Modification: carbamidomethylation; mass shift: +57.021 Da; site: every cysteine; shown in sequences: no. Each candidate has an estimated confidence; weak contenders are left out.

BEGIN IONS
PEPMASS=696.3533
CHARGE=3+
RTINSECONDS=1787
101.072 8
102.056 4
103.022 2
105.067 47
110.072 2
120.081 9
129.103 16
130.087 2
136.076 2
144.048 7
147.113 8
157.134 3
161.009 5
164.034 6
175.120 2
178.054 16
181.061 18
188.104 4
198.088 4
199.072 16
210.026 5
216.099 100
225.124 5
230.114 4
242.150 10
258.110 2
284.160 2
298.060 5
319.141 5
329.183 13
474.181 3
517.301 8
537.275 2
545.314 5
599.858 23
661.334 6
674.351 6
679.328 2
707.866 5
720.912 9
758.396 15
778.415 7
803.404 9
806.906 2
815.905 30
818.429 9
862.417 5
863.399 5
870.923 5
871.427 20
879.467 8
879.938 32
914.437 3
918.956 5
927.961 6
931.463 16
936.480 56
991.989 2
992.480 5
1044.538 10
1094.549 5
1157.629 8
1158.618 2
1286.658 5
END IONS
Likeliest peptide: SQLQDTQELLQEENRQK
Match confidence: 0.99
Precursor error: +4.3 ppm | Matched intensity: 64% | Bonds covered: 13 of 16 | Protein match: Myosin-9 (MYH9, P35579) | Protein positions: 1308-1324 | Residues the ladder does not order: S1-Q2, N14-Q16
Fragment assignments: Q immonium 101.072, E immonium 102.056, y1-H2O 129.103, y1-NH3 130.087, y1 147.113, a2 188.104, b2-H2O 198.088, b2-NH3 199.072, b2 216.099, internal TQ 230.114, internal QL 242.150, internal QE 258.110, b3 329.183, internal DTQE 474.181, y4 545.314, y5 674.351, y11²⁺ 707.866, y12²⁺ 758.396, y6 803.404, y13-H2O²⁺ 806.906, y13²⁺ 815.905, y14-H2O²⁺ 870.923, y14-NH3²⁺ 871.427, y14²⁺ 879.938, y7-NH3 914.437, y15-NH3²⁺ 927.961, y7 931.463, y15²⁺ 936.480, y16-NH3²⁺ 991.989, y8 1044.538, y9 1157.629, y10 1286.658

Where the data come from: The material is from Homo sapiens. Sample conditions: strain: HUVEC; material: endothelial cell lysate immunoprecipitate; treatment: VEGF; time: 10 min; extract: control IP (mouse IgG); method: nanoLC-MS/MS Q Exactive, label-free DDA. The peptide ions were fragmented by HCD.